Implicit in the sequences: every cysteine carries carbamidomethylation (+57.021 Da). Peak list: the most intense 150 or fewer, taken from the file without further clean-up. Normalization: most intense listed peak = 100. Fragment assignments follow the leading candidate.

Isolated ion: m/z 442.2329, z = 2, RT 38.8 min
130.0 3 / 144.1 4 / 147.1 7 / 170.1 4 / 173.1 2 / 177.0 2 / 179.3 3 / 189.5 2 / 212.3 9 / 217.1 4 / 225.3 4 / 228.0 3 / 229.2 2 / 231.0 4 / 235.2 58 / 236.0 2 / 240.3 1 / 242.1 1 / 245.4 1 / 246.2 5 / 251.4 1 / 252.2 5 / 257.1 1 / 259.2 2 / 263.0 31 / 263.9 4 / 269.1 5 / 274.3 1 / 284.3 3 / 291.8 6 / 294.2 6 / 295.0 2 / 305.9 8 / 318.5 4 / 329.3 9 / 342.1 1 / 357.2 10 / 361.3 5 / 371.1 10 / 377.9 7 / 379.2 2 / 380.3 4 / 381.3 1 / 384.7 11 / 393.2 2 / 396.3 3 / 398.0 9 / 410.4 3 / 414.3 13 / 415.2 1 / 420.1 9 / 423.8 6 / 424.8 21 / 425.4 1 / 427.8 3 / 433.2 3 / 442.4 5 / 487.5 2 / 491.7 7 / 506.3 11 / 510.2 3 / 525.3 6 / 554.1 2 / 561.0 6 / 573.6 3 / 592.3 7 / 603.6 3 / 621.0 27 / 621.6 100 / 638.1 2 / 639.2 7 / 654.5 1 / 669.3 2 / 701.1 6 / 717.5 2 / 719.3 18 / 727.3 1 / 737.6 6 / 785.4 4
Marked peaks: y1 = 147.1; y2 = 246.2; y4 = 506.3; y5 = 621.6; y6++ = 384.7; b2 = 263.0; b5 = 638.1; y1-NH3 = 130.0; b6-H2O = 719.3; a2 = 235.2
ID: DFDFIVK 99%
Molecular formula: C43H62N8O12; Calculated monoisotopic mass: 882.4487 Da; Error: +2.9 ppm; Matched intensity: 43%; Backbone bonds with an ion: 5 of 6; Protein: 1-(5-phosphoribosyl)-5-[(5-phosphoribosylamino)methylideneamino] imidazole-4-carboxamide isomerase (hisA, A0A1F2PH45); Residues: 109-115; Taxon: Acetobacterium wieringae; Neutral mass: 882.451 Da; Residues whose order the peaks leave open: F4-I5

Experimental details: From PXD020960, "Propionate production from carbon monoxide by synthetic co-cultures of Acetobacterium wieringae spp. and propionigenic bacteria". Organisms in this study: Acetobacterium wieringae and Anaerotignum neopropionicum DSM 3847. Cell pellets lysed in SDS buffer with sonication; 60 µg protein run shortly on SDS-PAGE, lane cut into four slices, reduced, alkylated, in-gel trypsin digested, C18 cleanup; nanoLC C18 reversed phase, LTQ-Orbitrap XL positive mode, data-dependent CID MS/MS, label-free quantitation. Proteins were cut into peptides with trypsin. Ion dissociation was performed by CID. Fragment tolerance: 0.5 m/z.